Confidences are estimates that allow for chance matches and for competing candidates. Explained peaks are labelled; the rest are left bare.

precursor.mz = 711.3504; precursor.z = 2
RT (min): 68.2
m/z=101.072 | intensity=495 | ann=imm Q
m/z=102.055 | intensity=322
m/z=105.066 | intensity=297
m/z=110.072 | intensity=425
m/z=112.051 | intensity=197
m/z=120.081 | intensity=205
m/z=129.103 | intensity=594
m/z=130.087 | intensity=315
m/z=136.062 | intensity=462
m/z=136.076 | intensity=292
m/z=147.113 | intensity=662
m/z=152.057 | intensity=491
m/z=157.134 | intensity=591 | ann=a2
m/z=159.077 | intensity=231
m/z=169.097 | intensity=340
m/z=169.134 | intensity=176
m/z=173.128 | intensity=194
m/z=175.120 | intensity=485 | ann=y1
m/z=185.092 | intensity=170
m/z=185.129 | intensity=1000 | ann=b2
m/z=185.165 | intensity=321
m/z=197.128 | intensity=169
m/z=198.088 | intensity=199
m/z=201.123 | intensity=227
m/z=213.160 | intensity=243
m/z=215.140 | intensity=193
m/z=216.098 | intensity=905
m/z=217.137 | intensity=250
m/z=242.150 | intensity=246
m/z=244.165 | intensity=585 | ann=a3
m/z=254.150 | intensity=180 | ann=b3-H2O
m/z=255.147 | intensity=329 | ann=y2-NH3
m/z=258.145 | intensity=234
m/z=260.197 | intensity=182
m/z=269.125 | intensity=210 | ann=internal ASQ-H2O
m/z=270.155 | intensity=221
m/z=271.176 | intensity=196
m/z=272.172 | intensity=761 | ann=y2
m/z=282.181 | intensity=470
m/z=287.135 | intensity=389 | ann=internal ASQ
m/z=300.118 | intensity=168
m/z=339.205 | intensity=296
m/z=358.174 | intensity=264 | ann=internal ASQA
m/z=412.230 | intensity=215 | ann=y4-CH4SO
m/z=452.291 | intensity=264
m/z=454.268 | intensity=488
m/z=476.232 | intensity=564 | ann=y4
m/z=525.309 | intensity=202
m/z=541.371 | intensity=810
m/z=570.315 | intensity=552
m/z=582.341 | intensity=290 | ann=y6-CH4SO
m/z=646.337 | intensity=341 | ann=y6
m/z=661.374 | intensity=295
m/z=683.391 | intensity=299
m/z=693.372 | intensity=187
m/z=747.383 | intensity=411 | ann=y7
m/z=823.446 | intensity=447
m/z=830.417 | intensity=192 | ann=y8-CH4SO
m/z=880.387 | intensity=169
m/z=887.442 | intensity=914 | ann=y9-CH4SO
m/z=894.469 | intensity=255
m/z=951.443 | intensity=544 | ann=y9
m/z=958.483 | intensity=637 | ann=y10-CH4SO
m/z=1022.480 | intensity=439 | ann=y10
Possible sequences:
* LASQAGM[+15.9949]TGIGM[+15.9949]PR (0.99)
Modifications: oxidation on M7 and oxidation on M12
Calculated mass: 1420.6803 Da
Error: +4.2 ppm
Bond coverage: 8 of 13
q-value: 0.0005
Protein: Calponin-like protein OV9M (clik-1, Q23050)
Residues: 210-223
Order taken from the database: L1-A2, S3-Q4, G6-M7, G9-I10, G11-M12

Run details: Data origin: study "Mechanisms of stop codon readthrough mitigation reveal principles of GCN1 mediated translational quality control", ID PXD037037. Organisms in this study: Caenorhabditis elegans and Homo sapiens. Proteolytic enzyme: trypsin. Note that the data were acquired on Q Exactive HF with HCD fragmentation.